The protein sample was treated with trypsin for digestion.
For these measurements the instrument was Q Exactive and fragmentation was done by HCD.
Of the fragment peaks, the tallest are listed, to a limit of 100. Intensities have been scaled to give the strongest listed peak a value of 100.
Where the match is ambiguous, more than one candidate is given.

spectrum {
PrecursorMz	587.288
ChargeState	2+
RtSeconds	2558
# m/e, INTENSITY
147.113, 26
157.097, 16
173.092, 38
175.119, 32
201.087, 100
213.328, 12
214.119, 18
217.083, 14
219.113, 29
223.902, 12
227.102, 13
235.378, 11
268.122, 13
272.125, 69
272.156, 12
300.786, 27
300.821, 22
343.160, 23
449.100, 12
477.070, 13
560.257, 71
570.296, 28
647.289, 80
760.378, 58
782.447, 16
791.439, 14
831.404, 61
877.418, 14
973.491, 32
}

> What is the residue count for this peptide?
11 residues.

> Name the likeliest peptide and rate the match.
* AEAAALSPQC[Carbamidomethyl]R	near certain

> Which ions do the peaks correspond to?
a2 173.092
y1 175.119
b2 201.087
int. AAA 214.119
b3 272.125
b4 343.160
y4 560.257
y5 647.289
y6 760.378
y7 831.404
y9 973.491

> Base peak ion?
Peak m/z 201.087 -> b2: the first 2 residues (AE), charge 1+.